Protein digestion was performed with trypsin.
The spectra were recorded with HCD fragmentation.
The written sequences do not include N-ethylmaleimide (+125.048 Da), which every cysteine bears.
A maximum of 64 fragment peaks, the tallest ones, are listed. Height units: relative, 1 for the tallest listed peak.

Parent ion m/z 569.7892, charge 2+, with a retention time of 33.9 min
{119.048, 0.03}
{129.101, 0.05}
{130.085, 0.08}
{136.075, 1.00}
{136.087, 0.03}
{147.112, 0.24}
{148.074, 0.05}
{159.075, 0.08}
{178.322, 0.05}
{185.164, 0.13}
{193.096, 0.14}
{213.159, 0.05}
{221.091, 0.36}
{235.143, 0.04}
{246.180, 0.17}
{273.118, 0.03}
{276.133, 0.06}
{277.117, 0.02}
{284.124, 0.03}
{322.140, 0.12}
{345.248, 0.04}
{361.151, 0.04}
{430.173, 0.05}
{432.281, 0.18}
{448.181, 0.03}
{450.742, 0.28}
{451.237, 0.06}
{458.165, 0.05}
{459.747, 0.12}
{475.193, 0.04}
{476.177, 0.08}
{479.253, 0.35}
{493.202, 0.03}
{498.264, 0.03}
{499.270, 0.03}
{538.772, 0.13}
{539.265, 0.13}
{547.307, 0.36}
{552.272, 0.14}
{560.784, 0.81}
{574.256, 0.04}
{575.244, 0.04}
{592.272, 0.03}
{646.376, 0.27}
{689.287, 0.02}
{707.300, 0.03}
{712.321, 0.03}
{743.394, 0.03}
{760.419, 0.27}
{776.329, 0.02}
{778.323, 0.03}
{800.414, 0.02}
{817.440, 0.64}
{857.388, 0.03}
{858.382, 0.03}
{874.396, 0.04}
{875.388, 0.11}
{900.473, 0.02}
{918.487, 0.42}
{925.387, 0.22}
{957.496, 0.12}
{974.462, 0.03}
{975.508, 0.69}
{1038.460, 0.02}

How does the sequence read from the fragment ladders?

The precursor appears at m/z 569.7892 with charge 2+; its neutral mass is 1137.564 Da.

y ladder (C-terminus first), start = water + proton (19.018):
y1 147.112: +128.094 = K
y2 246.180: +99.068 = V
y3 345.248: +99.068 = V
y4 432.281: +87.033 = S
y5 547.307: +115.026 = D
y6 646.376: +99.069 = V
y7 760.419: +114.043 = N
y8 817.440: +57.021 = G
y9 918.487: +101.047 = T
y10 975.508: +57.021 = G
From the last y ion up to MH+: 163.06 = Y

b ladder, read from the N-terminal end, beginning with a proton (1.007):
b2 221.091: +220.084 = a mass that would fit G + Y
b3 322.140: +101.049 = T
b5 493.202: +171.062 = a mass that would fit G + N
b6 592.272: +99.070 = V
b7 707.300: +115.028 = D

The peptide in the match is YGTGNVDSVVK, at 1137.567 Da by calculation.

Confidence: near certain
Peaks accounted for: y1-H2O at 129.101; y1-NH3 at 130.085; imm Y at 136.075; y1 at 147.112; GT internal at 159.075; a2 at 193.096; b2 at 221.091; y2 at 246.180; TGN internal at 273.118; b3 at 322.140; y3 at 345.248; b4-H2O at 361.151; y4 at 432.281; y9-H2O^2+ at 450.742; y9-NH3^2+ at 451.237; y9^2+ at 459.747; b5-H2O at 475.193; b5-NH3 at 476.177; y10-H2O^2+ at 479.253; b5 at 493.202; y5 at 547.307; prec-H2O^2+ at 560.784; b6-H2O at 574.256; b6-NH3 at 575.244; b6 at 592.272; y6 at 646.376; b7-H2O at 689.287; b7 at 707.300; y7-NH3 at 743.394; y7 at 760.419; y8-NH3 at 800.414; y8 at 817.440; b9-H2O at 875.388; y9-H2O at 900.473; y9 at 918.487; y10-H2O at 957.496; b10-H2O at 974.462; y10 at 975.508